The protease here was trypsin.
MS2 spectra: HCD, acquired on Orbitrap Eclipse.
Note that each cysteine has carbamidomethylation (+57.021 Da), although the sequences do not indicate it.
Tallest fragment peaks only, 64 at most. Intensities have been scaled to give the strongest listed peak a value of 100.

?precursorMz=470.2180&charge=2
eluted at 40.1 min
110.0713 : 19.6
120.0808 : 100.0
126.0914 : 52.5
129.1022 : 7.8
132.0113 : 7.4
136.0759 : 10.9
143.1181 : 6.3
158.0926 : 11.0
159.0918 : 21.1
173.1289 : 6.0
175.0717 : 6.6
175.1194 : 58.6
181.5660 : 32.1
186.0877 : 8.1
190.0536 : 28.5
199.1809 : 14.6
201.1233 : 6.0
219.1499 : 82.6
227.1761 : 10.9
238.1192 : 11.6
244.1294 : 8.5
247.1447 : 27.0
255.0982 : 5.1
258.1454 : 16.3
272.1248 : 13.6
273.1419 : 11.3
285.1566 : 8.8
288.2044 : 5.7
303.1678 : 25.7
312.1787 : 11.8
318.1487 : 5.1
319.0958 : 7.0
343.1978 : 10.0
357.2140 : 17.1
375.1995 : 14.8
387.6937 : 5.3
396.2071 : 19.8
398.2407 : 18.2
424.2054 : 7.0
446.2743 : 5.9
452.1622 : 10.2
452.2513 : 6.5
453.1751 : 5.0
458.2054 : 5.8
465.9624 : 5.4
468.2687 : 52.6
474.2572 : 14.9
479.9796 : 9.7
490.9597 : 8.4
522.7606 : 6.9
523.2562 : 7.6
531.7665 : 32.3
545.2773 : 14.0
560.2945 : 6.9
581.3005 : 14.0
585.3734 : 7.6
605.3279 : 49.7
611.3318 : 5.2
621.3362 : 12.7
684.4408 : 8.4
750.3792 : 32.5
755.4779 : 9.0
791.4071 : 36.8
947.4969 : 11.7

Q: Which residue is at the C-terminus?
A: Arginine, symbol R.

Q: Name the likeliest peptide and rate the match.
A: [Acetyl]-M[Oxidation]EFVAER
Probability: 0.98

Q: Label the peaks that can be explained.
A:
  175.1194 y1 +R
  375.1995 y3 +AE
  621.3362 y5 +FV
  750.3792 y6 +E
  190.0536 b1 +[Acetyl]-M[Oxidation]
  319.0958 b2 +E
  158.0926 y1-NH3
  255.0982 b2-CH4SO
  120.0808 F immonium

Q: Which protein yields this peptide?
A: cAMP-dependent protein kinase type 2 (TPK2, P06245), residues 1 to 7.

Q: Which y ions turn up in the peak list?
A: y1, y3, y5 and y6.